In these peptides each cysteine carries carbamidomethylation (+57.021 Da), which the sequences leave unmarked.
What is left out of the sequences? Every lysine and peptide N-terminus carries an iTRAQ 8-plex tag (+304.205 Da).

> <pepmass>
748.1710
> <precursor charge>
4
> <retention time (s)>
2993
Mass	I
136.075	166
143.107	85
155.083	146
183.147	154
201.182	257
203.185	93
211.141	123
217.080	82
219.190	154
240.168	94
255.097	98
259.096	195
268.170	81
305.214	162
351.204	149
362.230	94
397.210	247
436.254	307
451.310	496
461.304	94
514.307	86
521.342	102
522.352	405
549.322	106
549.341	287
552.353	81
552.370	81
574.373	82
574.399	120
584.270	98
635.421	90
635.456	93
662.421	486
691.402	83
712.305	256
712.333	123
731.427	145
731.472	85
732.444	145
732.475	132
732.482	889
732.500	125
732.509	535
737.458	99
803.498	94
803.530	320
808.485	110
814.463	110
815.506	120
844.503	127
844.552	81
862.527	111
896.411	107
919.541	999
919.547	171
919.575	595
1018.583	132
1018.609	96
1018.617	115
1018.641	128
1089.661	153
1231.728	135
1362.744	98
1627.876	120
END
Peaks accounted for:
451.310 → y1
522.352 → y2
732.500 → y4
803.530 → y5
1231.728 → y9
814.463 → y13(2+)
436.254 → b1
549.341 → b2
662.421 → b3
862.527 → b5
919.547 → b6
1018.617 → b7
1089.661 → b8
1362.744 → b11
521.342 → a2
397.210 → internal EPGI
305.214 → intact tag
Call: MLLSLGVAGSEPGIEGEEIAPLAK
Confidence in the match: confident, 99%
Close rivals: n/a
Mods: only the fixed ones
Chemical formula: C119[13C]14H225N31[15N]2O41S
Monoisotopic mass: 2988.6667 Da
Backbone bonds with an ion: 13 of 23
Precursor neutral mass: 2988.655 Da
Residues whose order the peaks leave open: S4-L5, G9-E11, P12-E15, G16-I19, P21-L22

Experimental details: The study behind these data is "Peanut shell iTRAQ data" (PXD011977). Sample from Arachis hypogaea. Sample details: run type: fraction series; material: shell; extract: high-pH reversed-phase peptide fraction; itraq channels: mixed treatment conditions. Cleavage enzyme: trypsin. Instrument of acquisition: TripleTOF 5600.